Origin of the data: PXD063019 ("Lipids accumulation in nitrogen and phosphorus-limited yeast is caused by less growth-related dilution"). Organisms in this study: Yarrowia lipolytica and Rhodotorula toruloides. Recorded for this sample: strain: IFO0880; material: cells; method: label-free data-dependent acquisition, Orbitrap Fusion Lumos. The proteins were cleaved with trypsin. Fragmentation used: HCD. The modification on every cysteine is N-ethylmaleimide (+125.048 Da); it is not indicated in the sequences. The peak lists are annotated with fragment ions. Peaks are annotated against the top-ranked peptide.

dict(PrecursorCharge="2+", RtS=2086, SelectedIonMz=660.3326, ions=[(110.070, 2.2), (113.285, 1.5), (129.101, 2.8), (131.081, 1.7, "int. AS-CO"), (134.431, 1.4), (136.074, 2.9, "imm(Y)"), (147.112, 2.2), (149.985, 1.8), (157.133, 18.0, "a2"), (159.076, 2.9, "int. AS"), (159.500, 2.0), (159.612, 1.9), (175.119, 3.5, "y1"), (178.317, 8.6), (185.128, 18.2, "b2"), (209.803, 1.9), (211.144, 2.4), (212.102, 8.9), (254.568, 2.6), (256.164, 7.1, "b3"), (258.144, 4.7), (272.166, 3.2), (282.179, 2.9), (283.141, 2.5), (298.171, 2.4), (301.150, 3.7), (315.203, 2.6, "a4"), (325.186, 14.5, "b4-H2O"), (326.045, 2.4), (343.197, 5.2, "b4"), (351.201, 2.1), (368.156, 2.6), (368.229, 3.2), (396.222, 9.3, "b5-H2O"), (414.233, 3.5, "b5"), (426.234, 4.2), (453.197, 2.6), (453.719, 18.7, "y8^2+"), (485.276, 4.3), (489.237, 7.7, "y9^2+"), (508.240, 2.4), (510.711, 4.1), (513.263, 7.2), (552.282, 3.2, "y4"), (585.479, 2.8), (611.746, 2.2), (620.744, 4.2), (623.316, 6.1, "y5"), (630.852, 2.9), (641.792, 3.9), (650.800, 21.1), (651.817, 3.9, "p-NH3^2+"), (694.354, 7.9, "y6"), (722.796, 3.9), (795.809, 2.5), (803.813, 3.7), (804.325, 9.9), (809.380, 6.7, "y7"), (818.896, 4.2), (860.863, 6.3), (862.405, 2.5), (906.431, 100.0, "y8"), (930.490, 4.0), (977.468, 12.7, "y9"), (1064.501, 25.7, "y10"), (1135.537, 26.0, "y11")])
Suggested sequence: ALASAPDAATYP(+15.99)R 0.60